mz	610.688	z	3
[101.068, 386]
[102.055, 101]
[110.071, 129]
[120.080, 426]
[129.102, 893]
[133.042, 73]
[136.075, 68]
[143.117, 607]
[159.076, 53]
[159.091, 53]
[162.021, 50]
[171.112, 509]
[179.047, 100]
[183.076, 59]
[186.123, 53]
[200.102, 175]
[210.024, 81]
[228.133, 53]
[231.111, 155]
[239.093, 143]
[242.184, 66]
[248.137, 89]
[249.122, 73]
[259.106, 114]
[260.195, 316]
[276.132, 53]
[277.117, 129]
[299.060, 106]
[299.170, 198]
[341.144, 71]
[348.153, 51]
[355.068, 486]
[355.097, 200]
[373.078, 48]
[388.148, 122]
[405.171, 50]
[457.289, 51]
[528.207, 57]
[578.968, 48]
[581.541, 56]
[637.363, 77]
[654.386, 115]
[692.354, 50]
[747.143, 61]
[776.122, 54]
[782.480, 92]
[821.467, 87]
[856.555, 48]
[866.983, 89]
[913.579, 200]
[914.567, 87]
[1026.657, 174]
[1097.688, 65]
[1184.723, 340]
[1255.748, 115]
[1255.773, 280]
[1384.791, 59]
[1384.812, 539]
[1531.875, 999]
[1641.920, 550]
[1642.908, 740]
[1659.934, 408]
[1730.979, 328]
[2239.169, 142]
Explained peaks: y2+ +KL = 260.195, y7+ = 856.555, y8+ +G = 913.579, y8++ = 457.289, y9+ +L = 1026.657, y10+ +A = 1097.688, y11+ +S = 1184.723, y12+ +A = 1255.773, y13+ +E = 1384.812, y14+ +F = 1531.875, y15+ +Q = 1659.934, y16+ +A = 1730.979, b2+ +VA = 171.112, b3+ +Q = 299.170, y2-H2O+ = 242.184, y15-H2O+ = 1641.920, y15-NH3+ = 1642.908, y15-H2O++ = 821.467, a2+ = 143.117, internal AS = 159.076, internal GK = 186.123, internal AQ = 200.102, internal LN = 228.133, internal QF-CO = 248.137, internal FE-CO = 249.122, internal FE-H2O = 259.106, internal QF = 276.132, internal FE = 277.117, internal FEA = 348.153, internal QFE = 405.171, immonium E = 102.055, immonium F = 120.080
ID: VAQFEASALGKQLNLKL
Assignment confidence: 99%
Other candidates: n/a
Matched intensity: 65% | Bonds covered: 11 of 16 | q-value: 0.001 | Taxon: Bos taurus | Precursor neutral mass: 1829.042 Da

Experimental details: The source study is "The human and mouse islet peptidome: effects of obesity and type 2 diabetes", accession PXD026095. The study's record names Homo sapiens and Mus musculus. No enzymatic digestion preceded the measurement of these peptides. Tandem mass spectra were obtained on Q Exactive.